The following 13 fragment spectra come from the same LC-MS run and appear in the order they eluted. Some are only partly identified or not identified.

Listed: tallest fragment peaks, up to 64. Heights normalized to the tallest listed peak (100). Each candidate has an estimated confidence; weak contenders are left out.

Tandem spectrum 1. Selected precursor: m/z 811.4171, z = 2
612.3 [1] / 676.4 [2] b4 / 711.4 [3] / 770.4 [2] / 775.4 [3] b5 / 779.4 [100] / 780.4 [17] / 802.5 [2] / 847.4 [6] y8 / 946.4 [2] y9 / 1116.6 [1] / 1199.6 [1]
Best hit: [TMT6plex]-EM[Oxidation]GIVPSWGGTSR
ID confidence: probable
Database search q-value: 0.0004 | Protein match: Ethylmalonyl-CoA decarboxylase (Echdc1, Q9D9V3) | Stretches of unproven order: E1-I4, P6-R13

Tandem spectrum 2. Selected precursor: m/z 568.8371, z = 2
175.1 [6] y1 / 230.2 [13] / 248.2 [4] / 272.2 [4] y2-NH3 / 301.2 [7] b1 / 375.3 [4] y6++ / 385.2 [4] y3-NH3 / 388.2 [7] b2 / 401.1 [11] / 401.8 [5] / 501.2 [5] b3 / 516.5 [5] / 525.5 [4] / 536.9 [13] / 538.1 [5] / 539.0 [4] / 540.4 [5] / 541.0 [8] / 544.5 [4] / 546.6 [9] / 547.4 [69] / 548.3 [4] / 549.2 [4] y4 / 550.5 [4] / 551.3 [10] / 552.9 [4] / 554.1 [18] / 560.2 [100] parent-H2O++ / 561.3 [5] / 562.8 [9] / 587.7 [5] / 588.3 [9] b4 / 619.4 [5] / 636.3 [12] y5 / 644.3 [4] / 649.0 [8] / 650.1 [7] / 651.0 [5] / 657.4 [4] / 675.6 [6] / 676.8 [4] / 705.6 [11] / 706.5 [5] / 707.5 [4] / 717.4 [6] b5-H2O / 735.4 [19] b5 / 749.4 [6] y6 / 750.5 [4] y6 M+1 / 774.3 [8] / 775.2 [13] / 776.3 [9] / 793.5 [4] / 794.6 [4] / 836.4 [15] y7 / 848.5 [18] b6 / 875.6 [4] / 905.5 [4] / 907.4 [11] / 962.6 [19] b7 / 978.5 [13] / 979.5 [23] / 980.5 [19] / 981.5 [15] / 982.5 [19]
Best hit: [TMT6plex]-ASLSFLNR
ID confidence: secure
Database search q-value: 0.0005 | Protein match: Palmitoyl-protein thioesterase ABHD10, mitochondrial (Abhd10, Q6PE15) | Stretches of unproven order: none

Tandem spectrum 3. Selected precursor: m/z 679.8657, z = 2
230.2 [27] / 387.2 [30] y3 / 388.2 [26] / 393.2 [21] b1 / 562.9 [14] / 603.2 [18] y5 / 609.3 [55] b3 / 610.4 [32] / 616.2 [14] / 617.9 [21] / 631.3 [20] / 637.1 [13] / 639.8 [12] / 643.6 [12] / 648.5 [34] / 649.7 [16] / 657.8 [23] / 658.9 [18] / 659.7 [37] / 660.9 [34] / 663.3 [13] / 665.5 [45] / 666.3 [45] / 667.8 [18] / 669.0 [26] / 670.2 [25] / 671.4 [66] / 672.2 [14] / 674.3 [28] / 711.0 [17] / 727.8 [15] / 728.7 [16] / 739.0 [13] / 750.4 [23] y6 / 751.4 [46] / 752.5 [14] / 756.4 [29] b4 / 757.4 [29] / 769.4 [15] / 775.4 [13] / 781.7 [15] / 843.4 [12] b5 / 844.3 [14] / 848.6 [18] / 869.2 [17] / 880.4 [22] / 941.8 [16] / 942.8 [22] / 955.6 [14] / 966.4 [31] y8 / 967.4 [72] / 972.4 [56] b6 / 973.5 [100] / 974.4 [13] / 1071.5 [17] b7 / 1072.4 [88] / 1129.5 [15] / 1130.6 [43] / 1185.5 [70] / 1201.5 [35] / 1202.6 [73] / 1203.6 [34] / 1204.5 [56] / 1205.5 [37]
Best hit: [TMT6plex]-YSEFSEVLR
ID confidence: probable
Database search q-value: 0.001 | Stretches of unproven order: S2-E3, L8-R9

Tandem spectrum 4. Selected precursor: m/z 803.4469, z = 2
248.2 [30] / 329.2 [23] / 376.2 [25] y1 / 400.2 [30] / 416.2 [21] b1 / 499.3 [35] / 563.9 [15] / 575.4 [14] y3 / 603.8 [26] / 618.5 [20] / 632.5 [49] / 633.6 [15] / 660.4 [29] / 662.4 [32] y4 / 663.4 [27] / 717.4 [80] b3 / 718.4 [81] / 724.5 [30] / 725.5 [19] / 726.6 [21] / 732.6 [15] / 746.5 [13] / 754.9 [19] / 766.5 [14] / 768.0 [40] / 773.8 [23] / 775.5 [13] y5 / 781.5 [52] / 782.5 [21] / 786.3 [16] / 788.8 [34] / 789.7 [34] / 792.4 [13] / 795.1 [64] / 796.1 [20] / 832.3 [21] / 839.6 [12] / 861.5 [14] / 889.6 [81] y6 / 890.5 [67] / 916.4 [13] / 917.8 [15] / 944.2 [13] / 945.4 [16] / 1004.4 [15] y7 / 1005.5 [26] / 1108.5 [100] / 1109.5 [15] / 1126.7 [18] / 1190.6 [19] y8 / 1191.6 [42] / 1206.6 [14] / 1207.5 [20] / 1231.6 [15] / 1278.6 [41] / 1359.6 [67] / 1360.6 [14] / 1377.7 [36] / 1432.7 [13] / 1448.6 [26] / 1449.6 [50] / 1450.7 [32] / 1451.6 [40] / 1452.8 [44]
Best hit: [TMT6plex]-WWDNISAQK[TMT6plex]
ID confidence: probable
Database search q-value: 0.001 | Stretches of unproven order: A7-Q8

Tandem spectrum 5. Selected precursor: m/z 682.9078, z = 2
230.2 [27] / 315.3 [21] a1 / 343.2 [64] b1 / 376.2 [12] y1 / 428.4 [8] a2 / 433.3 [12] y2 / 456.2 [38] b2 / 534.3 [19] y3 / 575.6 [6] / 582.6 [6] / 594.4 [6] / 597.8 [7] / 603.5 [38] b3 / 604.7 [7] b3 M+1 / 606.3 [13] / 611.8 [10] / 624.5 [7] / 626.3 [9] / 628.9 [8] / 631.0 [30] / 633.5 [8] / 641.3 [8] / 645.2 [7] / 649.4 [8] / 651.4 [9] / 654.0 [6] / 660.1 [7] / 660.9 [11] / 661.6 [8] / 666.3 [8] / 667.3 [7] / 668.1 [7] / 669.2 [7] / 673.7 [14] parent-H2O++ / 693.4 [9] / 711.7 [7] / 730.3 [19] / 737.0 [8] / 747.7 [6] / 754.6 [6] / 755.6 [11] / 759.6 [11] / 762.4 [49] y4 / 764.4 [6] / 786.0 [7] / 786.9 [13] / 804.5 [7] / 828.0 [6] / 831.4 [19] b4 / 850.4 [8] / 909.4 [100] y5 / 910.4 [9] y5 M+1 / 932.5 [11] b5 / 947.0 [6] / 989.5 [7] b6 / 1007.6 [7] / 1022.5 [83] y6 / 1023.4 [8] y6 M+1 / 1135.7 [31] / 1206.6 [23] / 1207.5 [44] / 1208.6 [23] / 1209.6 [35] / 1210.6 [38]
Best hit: [TMT6plex]-LLFC[Nethylmaleimide]TGK[TMT6plex]
ID confidence: uncertain
Alternatives: [TMT6plex]-LIFC[Nethylmaleimide]TGK[TMT6plex] (uncertain)

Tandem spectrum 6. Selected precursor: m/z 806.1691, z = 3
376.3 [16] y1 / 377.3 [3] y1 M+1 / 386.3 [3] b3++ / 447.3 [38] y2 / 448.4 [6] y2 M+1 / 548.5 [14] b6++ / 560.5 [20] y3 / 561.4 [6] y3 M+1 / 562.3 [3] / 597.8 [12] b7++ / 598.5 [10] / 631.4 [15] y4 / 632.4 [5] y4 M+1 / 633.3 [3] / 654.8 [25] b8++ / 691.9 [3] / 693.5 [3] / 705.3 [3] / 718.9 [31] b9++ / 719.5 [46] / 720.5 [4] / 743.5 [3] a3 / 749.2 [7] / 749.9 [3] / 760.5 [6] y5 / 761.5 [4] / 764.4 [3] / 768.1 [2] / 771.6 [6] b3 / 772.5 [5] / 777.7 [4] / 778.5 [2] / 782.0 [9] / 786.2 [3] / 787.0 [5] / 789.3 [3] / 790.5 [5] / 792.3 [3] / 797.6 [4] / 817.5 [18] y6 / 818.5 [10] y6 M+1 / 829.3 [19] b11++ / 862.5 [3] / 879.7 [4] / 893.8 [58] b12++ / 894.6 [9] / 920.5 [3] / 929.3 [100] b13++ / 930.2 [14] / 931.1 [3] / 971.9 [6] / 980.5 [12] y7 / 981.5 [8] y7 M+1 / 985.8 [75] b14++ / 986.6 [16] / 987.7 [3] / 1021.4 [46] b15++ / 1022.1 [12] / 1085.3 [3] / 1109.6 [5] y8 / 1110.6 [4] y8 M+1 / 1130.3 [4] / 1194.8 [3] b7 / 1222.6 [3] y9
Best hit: [TMT6plex]-K[TMT6plex]LAPVQVLEYGEAIAK[TMT6plex]
ID confidence: secure
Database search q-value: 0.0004 | Protein match: Sorbin and SH3 domain-containing protein 1 (Sorbs1, Q62417) | Stretches of unproven order: K1-A3, P4-Q6

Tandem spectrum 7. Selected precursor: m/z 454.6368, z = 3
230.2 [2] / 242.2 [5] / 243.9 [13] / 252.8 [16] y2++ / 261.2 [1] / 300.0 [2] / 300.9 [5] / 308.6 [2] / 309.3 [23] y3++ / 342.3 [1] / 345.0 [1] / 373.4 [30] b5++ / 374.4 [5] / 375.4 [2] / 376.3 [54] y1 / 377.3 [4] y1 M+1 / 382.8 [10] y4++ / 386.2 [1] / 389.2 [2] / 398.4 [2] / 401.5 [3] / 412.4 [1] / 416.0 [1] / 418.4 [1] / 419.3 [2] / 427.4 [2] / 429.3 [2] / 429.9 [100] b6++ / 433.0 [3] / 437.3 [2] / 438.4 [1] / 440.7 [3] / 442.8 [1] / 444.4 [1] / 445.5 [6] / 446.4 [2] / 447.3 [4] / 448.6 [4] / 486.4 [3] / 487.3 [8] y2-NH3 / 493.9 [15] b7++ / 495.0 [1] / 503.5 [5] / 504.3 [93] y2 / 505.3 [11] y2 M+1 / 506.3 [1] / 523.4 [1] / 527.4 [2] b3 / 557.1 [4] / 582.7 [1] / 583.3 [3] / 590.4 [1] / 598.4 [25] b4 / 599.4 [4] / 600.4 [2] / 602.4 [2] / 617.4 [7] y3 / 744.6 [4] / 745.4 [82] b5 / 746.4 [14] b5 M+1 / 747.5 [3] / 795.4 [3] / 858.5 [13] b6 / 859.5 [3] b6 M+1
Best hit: [TMT6plex]-AILAFLQK[TMT6plex]
ID confidence: secure
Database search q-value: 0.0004 | Stretches of unproven order: A1-L3

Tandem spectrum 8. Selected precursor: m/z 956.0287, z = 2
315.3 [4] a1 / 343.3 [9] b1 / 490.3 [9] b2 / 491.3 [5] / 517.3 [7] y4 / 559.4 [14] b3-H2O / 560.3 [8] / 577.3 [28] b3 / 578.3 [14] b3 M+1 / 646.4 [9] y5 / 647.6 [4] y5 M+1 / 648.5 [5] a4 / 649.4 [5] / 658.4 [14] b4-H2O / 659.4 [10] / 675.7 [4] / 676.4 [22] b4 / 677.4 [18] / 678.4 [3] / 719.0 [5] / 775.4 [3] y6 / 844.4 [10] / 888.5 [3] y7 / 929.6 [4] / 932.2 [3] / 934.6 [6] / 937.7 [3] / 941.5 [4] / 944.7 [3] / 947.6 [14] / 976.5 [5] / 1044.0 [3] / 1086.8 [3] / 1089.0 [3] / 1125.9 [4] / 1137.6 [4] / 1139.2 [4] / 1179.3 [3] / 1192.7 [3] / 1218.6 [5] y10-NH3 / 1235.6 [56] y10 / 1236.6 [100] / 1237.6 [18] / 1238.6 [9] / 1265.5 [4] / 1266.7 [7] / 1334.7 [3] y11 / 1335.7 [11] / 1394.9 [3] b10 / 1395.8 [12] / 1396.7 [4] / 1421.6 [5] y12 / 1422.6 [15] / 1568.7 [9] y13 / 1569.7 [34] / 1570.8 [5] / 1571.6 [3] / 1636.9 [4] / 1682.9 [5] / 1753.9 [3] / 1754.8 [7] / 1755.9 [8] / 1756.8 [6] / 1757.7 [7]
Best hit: [TMT6plex]-IFSVPYSLEELQTR
ID confidence: secure
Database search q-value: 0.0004 | Protein match: UDP-glucuronosyltransferase (Ugt1a6b, K9J7B2) | Stretches of unproven order: P5-S7, L11-R14

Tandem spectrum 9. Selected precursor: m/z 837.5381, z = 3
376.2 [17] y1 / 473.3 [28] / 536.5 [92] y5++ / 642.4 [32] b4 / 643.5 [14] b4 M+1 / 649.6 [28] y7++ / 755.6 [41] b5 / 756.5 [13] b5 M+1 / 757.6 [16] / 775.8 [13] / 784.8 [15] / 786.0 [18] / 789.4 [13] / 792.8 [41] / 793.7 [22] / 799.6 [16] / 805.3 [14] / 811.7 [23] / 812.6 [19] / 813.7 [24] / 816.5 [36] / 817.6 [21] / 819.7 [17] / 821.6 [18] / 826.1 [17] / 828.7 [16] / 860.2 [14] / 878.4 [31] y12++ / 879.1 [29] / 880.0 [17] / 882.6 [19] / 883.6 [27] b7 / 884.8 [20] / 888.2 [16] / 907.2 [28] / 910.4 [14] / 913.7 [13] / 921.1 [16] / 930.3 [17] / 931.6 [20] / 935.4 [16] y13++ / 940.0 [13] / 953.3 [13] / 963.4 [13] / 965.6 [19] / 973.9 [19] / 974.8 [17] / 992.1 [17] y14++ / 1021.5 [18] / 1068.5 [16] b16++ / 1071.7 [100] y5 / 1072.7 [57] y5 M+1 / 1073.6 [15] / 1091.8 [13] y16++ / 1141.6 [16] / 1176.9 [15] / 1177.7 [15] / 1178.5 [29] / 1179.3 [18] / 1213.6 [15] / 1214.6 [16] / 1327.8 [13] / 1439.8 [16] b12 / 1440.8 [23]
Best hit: [TMT6plex]-VSILIGASQDLIPQLK[TMT6plex]K[TMT6plex]
ID confidence: secure
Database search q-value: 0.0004 | Protein match: Catechol O-methyltransferase (Comt, O88587) | Stretches of unproven order: S2-I3, G6-A7, S8-D10, P13-K16

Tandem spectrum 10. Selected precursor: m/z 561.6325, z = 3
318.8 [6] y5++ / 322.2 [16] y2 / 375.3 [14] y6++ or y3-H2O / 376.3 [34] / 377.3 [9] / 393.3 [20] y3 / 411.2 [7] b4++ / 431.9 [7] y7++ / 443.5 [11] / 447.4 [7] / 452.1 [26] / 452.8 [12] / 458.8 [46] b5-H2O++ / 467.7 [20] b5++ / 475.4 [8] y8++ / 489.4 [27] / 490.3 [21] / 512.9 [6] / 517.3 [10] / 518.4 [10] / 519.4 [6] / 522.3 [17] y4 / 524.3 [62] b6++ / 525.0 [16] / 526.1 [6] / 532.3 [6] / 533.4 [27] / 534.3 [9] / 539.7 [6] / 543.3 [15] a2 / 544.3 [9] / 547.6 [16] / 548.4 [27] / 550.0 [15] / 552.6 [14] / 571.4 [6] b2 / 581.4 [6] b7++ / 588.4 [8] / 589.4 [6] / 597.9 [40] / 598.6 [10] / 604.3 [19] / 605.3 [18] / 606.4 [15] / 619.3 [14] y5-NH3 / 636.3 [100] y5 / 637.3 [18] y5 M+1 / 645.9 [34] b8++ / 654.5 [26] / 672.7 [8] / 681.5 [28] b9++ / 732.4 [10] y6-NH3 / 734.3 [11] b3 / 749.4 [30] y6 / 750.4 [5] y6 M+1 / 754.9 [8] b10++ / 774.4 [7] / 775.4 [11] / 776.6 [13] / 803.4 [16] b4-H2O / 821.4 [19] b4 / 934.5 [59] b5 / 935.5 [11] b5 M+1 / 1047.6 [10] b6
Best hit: [TMT6plex]-C[Nethylmaleimide]LYSLINEAFR
ID confidence: secure
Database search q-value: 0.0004 | Protein match: Peroxisomal bifunctional enzyme (Ehhadh, Q9DBM2) | Stretches of unproven order: C1-L2

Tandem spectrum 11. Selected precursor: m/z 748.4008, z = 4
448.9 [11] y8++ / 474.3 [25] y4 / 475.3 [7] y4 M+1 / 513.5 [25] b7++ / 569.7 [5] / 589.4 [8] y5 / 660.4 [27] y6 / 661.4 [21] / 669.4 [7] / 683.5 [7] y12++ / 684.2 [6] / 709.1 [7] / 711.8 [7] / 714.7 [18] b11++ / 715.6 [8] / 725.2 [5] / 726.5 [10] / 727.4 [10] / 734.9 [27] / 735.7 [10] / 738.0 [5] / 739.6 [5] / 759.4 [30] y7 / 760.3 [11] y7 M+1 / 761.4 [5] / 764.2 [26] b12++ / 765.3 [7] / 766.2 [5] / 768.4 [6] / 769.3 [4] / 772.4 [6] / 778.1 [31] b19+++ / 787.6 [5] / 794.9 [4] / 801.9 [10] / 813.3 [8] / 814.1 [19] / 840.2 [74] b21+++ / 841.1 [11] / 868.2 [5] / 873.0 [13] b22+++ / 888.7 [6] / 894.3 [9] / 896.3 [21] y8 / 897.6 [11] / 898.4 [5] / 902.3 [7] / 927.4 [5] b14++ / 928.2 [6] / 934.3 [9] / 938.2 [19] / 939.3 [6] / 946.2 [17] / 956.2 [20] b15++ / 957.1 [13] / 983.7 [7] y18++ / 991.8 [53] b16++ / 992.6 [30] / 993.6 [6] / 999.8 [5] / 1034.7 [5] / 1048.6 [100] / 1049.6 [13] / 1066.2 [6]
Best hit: [TMT6plex]-VQAERPDTMLGVVC[Nethylmaleimide]GALHVADVSLR
ID confidence: secure
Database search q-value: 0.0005 | Protein match: Acetyl-CoA carboxylase 1 (Acaca, Q5SWU9) | Stretches of unproven order: V1-D7, T8-G11, S23-R25

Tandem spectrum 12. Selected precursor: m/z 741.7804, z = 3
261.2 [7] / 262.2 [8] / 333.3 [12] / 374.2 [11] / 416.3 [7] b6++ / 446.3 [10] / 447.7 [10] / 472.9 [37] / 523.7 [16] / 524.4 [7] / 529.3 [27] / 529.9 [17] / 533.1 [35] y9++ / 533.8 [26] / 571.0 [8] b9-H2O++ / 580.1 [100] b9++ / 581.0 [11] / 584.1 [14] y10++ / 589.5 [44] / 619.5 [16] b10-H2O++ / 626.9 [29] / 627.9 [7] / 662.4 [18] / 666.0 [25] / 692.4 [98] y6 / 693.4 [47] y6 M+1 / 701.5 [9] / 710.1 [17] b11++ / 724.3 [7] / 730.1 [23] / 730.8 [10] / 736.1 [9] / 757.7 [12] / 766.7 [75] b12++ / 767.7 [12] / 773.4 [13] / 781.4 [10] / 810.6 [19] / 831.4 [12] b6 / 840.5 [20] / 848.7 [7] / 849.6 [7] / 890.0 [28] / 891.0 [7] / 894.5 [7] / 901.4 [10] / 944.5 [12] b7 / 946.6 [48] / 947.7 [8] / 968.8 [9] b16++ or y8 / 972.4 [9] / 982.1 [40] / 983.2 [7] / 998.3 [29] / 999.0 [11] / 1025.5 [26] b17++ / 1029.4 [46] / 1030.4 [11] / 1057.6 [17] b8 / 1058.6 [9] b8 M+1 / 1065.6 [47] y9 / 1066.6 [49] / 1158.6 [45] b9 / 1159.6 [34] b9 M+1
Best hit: [TMT6plex]-ALSQAMLLTPYLPPPLLR
ID confidence: probable
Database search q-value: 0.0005 | Protein match: LETM1 domain-containing protein 1 (Letmd1, Q924L1) | Stretches of unproven order: A1-M6, P10-Y11, P13-L17

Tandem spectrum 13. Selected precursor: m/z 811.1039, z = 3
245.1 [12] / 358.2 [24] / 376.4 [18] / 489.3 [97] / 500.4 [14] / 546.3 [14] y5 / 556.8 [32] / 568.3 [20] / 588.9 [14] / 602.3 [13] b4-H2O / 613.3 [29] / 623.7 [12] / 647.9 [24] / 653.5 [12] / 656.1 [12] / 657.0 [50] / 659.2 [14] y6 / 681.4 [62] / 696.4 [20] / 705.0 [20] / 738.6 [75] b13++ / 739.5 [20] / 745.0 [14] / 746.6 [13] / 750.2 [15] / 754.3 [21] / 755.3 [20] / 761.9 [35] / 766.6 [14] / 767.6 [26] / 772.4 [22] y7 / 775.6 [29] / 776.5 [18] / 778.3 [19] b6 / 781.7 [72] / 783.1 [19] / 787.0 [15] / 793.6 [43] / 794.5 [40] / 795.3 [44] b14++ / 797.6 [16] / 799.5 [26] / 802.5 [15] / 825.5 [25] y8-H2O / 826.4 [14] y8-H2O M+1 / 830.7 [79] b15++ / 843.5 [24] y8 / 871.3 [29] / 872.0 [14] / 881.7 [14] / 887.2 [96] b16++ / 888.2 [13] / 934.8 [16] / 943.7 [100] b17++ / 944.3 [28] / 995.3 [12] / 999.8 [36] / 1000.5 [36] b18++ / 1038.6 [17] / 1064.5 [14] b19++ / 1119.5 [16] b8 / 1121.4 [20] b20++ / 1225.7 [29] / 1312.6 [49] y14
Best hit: [TMT6plex]-YAVGSAC[Nethylmaleimide]IGGGQGIALIIQNTA
ID confidence: probable
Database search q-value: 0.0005 | Protein match: 3-ketoacyl-CoA thiolase, mitochondrial (Acaa2, Q8BWT1) | Stretches of unproven order: Y1-A6, C7-I8, G9-G13, T21-A22

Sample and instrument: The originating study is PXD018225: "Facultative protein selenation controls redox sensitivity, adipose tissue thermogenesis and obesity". Source organism: Mus musculus. Proteolysis was carried out with trypsin. The instrument was LTQ Orbitrap Velos, and the fragmentation method was CID. MS2 resolution: low (0.5 m/z tolerance).